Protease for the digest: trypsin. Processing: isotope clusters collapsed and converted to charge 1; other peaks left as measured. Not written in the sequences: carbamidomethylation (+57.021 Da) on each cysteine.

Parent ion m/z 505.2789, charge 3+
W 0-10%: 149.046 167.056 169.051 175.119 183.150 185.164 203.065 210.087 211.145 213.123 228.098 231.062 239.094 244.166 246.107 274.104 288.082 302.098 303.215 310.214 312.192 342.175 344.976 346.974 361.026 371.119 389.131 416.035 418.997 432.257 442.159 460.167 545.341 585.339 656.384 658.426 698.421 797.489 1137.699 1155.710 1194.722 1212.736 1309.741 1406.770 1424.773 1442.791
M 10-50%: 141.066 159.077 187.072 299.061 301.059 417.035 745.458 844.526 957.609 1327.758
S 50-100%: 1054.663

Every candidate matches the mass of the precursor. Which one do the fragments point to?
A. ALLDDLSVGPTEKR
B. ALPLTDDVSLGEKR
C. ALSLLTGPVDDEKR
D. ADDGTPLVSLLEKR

Answer: D

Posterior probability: 0.99
Peaks accounted for: 175.12 y1, 303.22 y2, 432.26 y3, 545.34 y4, 658.43 y5, 745.46 y6, 844.53 y7, 957.61 y8, 1054.66 y9, 1155.71 y10, 1212.74 y11, 1327.76 y12, 1442.79 y13, 187.07 b2, 302.10 b3, 460.17 b5, 1137.70 y10-H2O, 1194.72 y11-H2O, 1309.74 y12-H2O, 1424.77 y13-H2O, 442.16 b5-H2O, 159.08 a2, 274.10 a3, 183.15 int(PL-CO), 203.07 int(DD-CO), 211.15 int(PL), 231.06 int(DD), 288.08 int(DDG), 310.21 int(PLV), 312.19 int(TPL), 389.13 int(DDGT)